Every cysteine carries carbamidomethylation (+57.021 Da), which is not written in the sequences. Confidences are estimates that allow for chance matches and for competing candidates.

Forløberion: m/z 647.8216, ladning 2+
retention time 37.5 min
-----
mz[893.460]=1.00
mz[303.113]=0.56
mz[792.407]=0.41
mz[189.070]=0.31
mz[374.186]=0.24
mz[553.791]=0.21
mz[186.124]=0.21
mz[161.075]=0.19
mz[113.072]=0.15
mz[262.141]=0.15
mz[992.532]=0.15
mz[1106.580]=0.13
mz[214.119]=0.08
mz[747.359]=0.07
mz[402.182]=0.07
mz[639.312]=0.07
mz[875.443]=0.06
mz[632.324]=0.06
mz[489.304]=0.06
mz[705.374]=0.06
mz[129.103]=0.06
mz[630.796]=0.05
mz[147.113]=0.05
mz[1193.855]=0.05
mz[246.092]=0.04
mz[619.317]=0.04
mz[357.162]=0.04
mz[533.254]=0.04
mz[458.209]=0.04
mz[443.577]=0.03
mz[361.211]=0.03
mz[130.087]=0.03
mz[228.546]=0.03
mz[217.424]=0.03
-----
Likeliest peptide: GMNVTSSEKVDK
Confidence: near certain
Molecular formula: C52H91N15O21S | Theoretical neutral mass: 1293.6235 Da | Matched intensity: 88% | Organism: Homo sapiens | Stretches of unproven order: S7-E8
Peaks accounted for:
ion	m/z
y1-H2O+	129.103
y1-NH3+	130.087
y1+	147.113
a2+	161.075
int NV-CO	186.124
b2+	189.070
int NV	214.119
int MN	246.092
y2+	262.141
b3+	303.113
y3+	361.211
a4+	374.186
b4+	402.182
y4+	489.304
y10++	553.791
y11++	619.317
parent-NH3++	639.312
y6+	705.374
y7+	792.407
y8-H2O+	875.443
y8+	893.460
y9+	992.532
y10+	1106.580

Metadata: Species: Homo sapiens. Fragmentation technique: HCD.